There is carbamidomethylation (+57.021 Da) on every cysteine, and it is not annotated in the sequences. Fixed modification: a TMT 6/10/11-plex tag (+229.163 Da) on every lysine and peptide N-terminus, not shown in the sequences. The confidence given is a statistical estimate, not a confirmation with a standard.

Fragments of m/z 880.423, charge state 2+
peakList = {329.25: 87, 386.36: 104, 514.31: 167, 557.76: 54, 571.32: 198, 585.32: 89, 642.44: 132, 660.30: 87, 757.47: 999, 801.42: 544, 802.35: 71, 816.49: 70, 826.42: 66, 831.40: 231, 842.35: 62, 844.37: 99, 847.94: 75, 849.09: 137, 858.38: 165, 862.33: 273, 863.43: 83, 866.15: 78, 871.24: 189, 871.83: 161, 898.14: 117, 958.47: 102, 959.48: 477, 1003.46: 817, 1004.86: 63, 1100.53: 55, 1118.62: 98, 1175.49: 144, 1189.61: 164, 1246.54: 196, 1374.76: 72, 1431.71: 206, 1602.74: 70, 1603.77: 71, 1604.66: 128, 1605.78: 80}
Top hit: GVQAGN[+0.9840]SDTEGGQPGR [almost certain]
Modified residues: deamidation on N6 | Chemical formula: C67[13C]4H115N22[15N]O29 | Bond coverage: 9 of 15 | From protein: Apoptotic chromatin condensation inducer in the nucleus (Acin1, Q9JIX8) | Protein's organism: Mus musculus | Neutral mass: 1758.831 Da | Residues the ladder does not order: G1-V2, T9-E10, G11-Q13, P14-R16
What each peak is: 329.25 (y3) | 386.36 (b2) | 514.31 (y5 or b3) | 571.32 (y6) | 585.32 (b4) | 642.44 (b5) | 757.47 (b6) | 801.42 (y8) | 802.35 (y8 isotope) | 816.49 (a7) | 826.42 (b7-H2O) | 844.37 (b7) | 871.24 (p-H2O^2) | 959.48 (b8) | 1003.46 (y10) | 1100.53 (y11-H2O) | 1118.62 (y11) | 1175.49 (y12) | 1189.61 (b10) | 1246.54 (y13) | 1374.76 (y14) | 1431.71 (b13)

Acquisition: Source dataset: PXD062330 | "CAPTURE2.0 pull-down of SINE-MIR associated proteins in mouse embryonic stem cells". Species: Mus musculus. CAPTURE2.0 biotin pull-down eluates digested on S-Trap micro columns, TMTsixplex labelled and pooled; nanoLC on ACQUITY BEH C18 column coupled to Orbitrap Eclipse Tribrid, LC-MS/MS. Conditions of this sample: strain: embryonic stem cells; material: cells; extract: CAPTURE2.0 biotin pull-down (biotinylated dCas9 with MIR-targeting sgRNAs). For digestion, trypsin was used. Instrument: Orbitrap Eclipse (fragmentation by CID). Low-resolution MS/MS; allow 0.5 m/z on fragment masses.